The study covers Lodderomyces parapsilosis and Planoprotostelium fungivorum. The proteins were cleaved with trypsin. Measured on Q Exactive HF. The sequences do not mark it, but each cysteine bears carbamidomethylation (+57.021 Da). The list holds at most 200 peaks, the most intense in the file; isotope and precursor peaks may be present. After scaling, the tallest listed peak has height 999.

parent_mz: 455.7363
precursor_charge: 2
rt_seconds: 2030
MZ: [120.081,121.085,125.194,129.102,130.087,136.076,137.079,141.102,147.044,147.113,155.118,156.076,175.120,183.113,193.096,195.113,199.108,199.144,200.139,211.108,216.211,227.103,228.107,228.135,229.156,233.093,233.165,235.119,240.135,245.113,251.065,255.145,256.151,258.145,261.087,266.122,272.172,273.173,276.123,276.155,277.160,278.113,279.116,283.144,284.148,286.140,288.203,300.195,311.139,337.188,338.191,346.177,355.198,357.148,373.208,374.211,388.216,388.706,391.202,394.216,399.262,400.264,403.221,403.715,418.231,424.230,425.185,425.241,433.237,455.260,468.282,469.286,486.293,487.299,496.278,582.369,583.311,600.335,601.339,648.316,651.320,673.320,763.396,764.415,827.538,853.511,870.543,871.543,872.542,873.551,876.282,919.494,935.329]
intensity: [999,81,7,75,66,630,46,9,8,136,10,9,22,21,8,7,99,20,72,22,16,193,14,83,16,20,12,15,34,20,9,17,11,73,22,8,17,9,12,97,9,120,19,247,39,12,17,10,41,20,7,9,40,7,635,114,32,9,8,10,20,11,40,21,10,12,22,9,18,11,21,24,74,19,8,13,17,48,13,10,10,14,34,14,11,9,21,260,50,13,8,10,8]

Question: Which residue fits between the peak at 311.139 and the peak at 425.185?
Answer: Between the peaks lies a gap of 114.046, matching asparagine (N), for which the residue mass is 114.043.

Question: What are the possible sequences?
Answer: FYNIPEK
Reliability: 99%
Runners-up: nothing close

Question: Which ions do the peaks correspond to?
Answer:
| m/z | ion |
|---|---|
| 147.113 | y1 |
| 276.155 | y2 |
| 373.208 | y3 |
| 486.293 | y4 |
| 600.335 | y5 |
| 763.396 | y6 |
| 311.139 | b2 |
| 425.185 | b3 |
| 129.102 | y1-H2O |
| 130.087 | y1-NH3 |
| 258.145 | y2-H2O |
| 355.198 | y3-H2O |
| 468.282 | y4-H2O |
| 583.311 | y5-NH3 |
| 283.144 | a2 |
| 199.108 | int. PE-CO |
| 200.139 | int. NI-CO |
| 227.103 | int. PE |
| 228.135 | int. NI |
| 278.113 | int. YN |
| 120.081 | immonium F |
| 136.076 | immonium Y |
| 121.085 | immonium F 13C |
| 137.079 | immonium Y 13C |
| 228.107 | int. PE 13C |
| 277.160 | y2 13C |
| 279.116 | int. YN 13C |
| 284.148 | a2 13C |
| 374.211 | y3 13C |
| 487.299 | y4 13C |
| 601.339 | y5 13C |